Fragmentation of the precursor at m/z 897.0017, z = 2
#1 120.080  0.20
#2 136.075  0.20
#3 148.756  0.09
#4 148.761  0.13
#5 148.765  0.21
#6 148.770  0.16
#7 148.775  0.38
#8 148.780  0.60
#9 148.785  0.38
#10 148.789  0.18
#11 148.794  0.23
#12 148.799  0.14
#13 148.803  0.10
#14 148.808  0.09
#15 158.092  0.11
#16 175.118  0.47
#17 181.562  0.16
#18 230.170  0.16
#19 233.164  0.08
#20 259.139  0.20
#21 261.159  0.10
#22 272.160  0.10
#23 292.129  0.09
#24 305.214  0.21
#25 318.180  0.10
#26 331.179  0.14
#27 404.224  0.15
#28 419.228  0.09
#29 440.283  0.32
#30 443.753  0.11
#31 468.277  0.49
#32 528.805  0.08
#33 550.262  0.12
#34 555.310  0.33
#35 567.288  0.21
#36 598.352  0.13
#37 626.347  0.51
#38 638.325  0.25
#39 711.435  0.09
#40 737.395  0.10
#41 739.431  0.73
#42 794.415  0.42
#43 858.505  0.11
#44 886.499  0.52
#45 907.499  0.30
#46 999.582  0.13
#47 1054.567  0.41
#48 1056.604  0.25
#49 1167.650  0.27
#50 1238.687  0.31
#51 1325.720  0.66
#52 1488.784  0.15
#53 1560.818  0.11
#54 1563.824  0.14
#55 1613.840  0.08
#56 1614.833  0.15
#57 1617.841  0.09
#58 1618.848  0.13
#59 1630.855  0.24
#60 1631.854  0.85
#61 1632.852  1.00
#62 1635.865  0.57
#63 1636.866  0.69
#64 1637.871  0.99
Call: [TMTpro]-YSALFLGVAYGATR - very high
Calculated mass: 1791.9844 Da
Error: +2.5 ppm
Bonds covered: 11 of 13
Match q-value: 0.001
Protein match: ATP synthase F(0) complex subunit e, mitochondrial (ATP5ME, P56385)
Protein's organism: Homo sapiens
Neutral mass: 1791.989 Da
Fragment ions: 175.118 y1; 404.224 y4; 567.288 y5; 638.325 y6; 737.395 y7; 794.415 y8; 907.499 y9; 1054.567 y10; 1167.650 y11; 1238.687 y12; 1325.720 y13; 468.277 b1; 555.310 b2; 626.347 b3; 739.431 b4; 886.499 b5; 999.582 b6; 1056.604 b7; 158.092 y1-NH3; 259.139 y2-NH3; 550.262 y5-NH3; 440.283 a1; 598.352 a3; 711.435 a4; 858.505 a5; 233.164 internal LF-CO; 261.159 internal LF; 272.160 internal SAL; 292.129 internal AYG; 318.180 internal FLG; 419.228 internal SALF; 120.080 imm. F; 136.075 imm. Y; 305.214 cleaved tag

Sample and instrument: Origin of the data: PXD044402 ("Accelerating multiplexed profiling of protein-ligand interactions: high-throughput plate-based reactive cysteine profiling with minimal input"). This sample is of Homo sapiens origin. The study develops a plate-based, low-input, 18-plex TMT reactive cysteine profiling platform and uses it to screen electrophile libraries and covalent drugs for cysteine engagement in native human cell proteomes. Compound-treated lysates are labelled with a desthiobiotin iodoacetamide probe, multiplexed with TMT, enriched on streptavidin and analysed by LC-MS/MS. Conditions of this sample: strain: HEK293T; material: cell lysate; extract: DBIA-labelled cysteine peptides, streptavidin enrichment. Peptides were generated by digestion with trypsin. Instrument = Orbitrap Eclipse; fragmentation = HCD.